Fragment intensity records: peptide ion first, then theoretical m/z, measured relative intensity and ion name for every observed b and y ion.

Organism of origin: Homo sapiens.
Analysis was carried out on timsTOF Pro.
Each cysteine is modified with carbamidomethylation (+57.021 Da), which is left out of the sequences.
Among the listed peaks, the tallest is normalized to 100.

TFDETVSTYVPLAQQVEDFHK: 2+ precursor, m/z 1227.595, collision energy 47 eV
	546.267 72 = y4+
	594.241 40 = b5+
	675.310 90 = y5+
	693.309 100 = b6+
	774.378 100 = y6+
	881.389 43 = b8+
	902.437 87 = y7+
	1030.495 17 = y8+
	1044.452 68 = b9+
	1101.532 80 = y9+
	1143.521 97 = b10+
	1214.616 52 = y10+
	1311.669 67 = y11+
	1410.738 17 = y12+

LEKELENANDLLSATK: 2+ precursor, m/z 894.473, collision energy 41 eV
	319.198 27 = y3+
	406.230 35 = y4+
	500.271 92 = b4+
	519.314 19 = y5+
	613.356 100 = b5+
	632.398 7 = y6+
	742.398 41 = b6+
	747.425 16 = y7+
	861.468 24 = y8+
	927.478 7 = b8+
	932.505 23 = y9+
	1046.548 25 = y10+
	1175.590 41 = y11+
	1288.674 21 = y12+
	1382.716 18 = b12+
	1417.717 14 = y13+

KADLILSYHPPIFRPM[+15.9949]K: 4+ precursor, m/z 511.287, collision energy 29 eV
	315.166 17 = b3+
	371.229 71 = b7++
	391.201 25 = y3+
	428.250 41 = b4+
	452.757 34 = y7++
	501.284 35 = y8++
	541.334 26 = b5+
	569.813 39 = y9++
	651.345 40 = y10++
	654.419 34 = b6+
	694.370 29 = y5+
	694.861 45 = y11++
	741.451 20 = b7+
	748.419 45 = b13++
	751.403 100 = y12++
	807.455 37 = y6+
	904.507 51 = y7+
	904.514 58 = b8+
	1001.560 30 = y8+
	1041.573 29 = b9+